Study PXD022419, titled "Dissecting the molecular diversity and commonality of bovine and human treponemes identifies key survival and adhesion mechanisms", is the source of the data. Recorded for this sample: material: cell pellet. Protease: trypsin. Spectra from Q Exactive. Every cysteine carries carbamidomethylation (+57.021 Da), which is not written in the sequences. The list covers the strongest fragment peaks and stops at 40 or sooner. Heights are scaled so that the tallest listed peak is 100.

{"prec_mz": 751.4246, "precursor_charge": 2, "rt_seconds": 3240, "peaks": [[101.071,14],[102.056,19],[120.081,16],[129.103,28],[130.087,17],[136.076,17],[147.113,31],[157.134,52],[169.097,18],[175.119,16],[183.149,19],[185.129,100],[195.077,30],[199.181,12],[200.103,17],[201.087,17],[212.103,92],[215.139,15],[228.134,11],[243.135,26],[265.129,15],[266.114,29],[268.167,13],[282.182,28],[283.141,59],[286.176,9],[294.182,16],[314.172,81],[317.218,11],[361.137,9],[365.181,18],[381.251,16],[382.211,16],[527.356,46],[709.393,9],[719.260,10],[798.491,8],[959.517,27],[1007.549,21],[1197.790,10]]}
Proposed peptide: NPAVLAQVSGTVAFK
ID confidence: very strong, 99%
PTMs: none
Elemental formula: C68H112N18O20
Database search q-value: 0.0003
Measured neutral mass: 1500.835 Da
Peak labels: 212.103 -> b2, 283.141 -> b3, 147.113 -> y1, 195.077 -> b2-NH3, 266.114 -> b3-NH3, 129.103 -> y1-H2O, 1007.549 -> y10, 365.181 -> b4-NH3, 130.087 -> y1-NH3, 294.182 -> y2, 120.081 -> immonium F, 382.211 -> b4, 381.251 -> PAVL internal, 265.129 -> b3-H2O, 101.071 -> immonium Q, 268.167 -> PAV internal, 709.393 -> y7